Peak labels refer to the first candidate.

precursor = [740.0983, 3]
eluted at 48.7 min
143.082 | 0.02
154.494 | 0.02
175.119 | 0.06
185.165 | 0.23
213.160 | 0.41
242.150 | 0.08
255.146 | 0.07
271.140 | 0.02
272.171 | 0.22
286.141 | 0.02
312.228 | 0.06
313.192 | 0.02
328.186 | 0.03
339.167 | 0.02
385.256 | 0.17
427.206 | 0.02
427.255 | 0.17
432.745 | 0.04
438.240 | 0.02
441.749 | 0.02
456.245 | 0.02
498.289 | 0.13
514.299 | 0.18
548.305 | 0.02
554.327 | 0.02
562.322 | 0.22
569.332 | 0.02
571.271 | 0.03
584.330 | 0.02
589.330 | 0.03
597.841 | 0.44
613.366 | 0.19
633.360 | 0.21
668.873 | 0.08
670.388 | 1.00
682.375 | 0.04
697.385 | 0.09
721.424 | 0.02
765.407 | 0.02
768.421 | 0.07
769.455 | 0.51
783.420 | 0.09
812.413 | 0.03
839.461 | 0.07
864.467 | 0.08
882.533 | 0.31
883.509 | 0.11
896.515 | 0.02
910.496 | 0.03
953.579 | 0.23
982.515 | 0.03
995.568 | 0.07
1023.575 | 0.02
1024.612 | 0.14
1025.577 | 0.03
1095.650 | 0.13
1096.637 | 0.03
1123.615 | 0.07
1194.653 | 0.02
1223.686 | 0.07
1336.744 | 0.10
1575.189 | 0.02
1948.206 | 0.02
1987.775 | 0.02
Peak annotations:
143.082 → int(AA)
175.119 → y1
185.165 → a2
213.160 → b2
242.150 → int(LQ)
255.146 → y2-NH3
271.140 → int(QAA)
272.171 → y2
286.141 → int(GVE)
312.228 → b3
328.186 → int(LVD)
385.256 → y3
427.255 → b4
456.245 → int(PGTTV)
514.299 → y4
569.332 → int(PGTTVL)
613.366 → y5
670.388 → y6
682.375 → b7
765.407 → b8-H2O
769.455 → y7
783.420 → b8
864.467 → b9-H2O
882.533 → y8
896.515 → y18²⁺
953.579 → y9
995.568 → b10
1024.612 → y10
1095.650 → y11
1123.615 → b11
1194.653 → b12
1336.744 → b14
Ranked matches:
  VLVDPGTTVLQAAALVGVEIPR, probability 0.99
Elemental formula: C100H172N26O30 | Calculated monoisotopic mass: 2217.2733 Da | Mass error: -0.1 ppm | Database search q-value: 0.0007 | Source protein: NADH-ubiquinone oxidoreductase 75 kDa subunit, mitochondrial (NDUFS1_1, A0ABQ8TC02) | Measured neutral mass: 2217.273 Da | Stretches of unproven order: V1-L2, P5-T7, V9-L10

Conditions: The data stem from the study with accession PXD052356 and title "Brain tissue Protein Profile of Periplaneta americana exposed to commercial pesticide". The specimen is from Periplaneta americana. Brain lysate in urea/thiourea buffer, TCEP/DTT reduction, trypsin digestion, desalting; EASY-nLC 1200 with PepMap C18 50 cm column, 60 min gradient; Q Exactive Plus Orbitrap, m/z 350-2000. Conditions of this sample: material: brain tissue; treatment: commercial pesticide (Laxman Rekha). enzyme=trypsin. Fragmentation mode: HCD.